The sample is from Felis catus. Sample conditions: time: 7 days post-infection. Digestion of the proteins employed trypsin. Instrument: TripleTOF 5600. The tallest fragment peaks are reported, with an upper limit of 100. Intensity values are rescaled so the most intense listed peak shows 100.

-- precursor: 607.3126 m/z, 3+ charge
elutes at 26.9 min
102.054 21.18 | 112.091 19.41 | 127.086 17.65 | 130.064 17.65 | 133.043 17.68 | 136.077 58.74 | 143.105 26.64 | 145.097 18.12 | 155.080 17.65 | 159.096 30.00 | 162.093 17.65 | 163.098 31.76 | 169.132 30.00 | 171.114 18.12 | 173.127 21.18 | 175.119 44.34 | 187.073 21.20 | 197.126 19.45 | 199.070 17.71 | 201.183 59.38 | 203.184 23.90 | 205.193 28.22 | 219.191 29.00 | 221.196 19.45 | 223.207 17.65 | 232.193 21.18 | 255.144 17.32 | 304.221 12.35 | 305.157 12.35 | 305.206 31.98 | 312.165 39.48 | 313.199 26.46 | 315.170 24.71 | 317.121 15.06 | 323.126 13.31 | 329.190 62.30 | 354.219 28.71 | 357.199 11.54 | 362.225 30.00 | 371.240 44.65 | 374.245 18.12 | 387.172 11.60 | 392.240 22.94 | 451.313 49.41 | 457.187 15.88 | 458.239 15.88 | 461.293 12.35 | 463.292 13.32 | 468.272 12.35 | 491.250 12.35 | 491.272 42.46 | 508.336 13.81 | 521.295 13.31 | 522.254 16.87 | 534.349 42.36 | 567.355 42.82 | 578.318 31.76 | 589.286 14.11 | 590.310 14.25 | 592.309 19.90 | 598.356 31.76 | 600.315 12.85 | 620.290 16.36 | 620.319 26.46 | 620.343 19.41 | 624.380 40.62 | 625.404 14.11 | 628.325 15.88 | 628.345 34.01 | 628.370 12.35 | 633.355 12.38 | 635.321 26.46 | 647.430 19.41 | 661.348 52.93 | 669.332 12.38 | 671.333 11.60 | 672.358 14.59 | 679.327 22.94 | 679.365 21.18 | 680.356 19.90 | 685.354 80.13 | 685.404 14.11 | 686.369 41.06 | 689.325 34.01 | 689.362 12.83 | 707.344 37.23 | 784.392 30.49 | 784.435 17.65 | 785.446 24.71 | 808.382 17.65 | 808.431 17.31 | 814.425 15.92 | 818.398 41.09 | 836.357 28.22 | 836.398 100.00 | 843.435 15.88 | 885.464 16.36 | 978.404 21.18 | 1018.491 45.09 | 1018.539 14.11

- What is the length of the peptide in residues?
  A total of 15 residues.

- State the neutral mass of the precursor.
  With 1.00728 as the proton mass, (m/z − 1.00728) × 3 = 1818.916 Da.

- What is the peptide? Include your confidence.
  (itraq8)-GEESEVTVGGLEPGR (confidence 99%)

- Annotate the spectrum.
  Imm-E (102.054) | y1+ (175.119) | y3-NH3+ (312.165) | y3+ (329.190) | y4+ (458.239) | b2+ (491.272) | y12-NH3++ (592.309) | b3+ (620.319) | y6+ (628.345) | y7+ (685.354) | b4+ (707.344) | y8+ (784.435) | b5-H2O+ (818.398) | b5+ (836.398) | y9+ (885.464) | b7-H2O+ (1018.491)

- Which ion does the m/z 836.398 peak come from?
  m/z 836.398 corresponds to b5+, i.e. the first 5 residues (GEESE), charge 1+.